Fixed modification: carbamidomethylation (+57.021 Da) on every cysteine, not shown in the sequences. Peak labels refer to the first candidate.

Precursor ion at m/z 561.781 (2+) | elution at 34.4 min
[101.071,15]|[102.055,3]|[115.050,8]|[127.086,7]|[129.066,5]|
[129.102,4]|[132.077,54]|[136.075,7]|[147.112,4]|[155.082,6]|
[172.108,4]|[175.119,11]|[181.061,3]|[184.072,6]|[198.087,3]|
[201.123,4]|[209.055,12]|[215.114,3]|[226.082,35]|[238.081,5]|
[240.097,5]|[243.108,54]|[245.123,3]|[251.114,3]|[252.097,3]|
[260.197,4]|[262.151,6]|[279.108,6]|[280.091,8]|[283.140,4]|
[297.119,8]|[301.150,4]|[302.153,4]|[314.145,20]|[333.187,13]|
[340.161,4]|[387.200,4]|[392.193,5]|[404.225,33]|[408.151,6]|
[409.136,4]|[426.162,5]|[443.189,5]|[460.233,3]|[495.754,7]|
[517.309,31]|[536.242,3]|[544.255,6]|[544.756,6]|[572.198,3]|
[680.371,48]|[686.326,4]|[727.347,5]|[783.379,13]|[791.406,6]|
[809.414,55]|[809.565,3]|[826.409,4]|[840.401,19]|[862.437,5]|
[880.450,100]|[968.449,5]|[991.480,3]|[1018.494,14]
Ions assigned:
175.119	y_1 +R
262.151	y_2 +S
333.187	y_3 +A
404.225	y_4 +A
517.309	y_5 +L
680.371	y_6 +Y
809.414	y_7 +E
880.450	y_8 +A
243.108	b_2 +NQ
314.145	b_3 +A
443.189	b_4 +E
245.123	y_2-17
387.200	y_4-17
791.406	y_7-18
862.437	y_8-18
991.480	y_9-17
495.754	y_9-18^2+
226.082	b_2-17
297.119	b_3-17
426.162	b_4-17
215.114	a_2
101.071	Q immonium
102.055	E immonium
136.075	Y immonium
Candidate peptides: {"NQAEYLAASR": "99%"}
Monoisotopic mass: 1121.5465 Da
Matched intensity: 64%
Residues the ladder does not order: N1-Q2

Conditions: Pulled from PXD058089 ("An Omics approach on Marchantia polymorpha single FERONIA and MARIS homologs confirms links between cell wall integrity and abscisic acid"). Sample source (organism): Marchantia polymorpha. Sample conditions: run type: fraction series; material: thallus with rhizoids; pooled conditions: Tak-1, Tak-2, Mpfer-1, Mpmri-1; extract: strong cation exchange fractionation; fraction: SCX fraction 6. The protease used was trypsin. Instrument: Q Exactive Plus (fragmentation by HCD).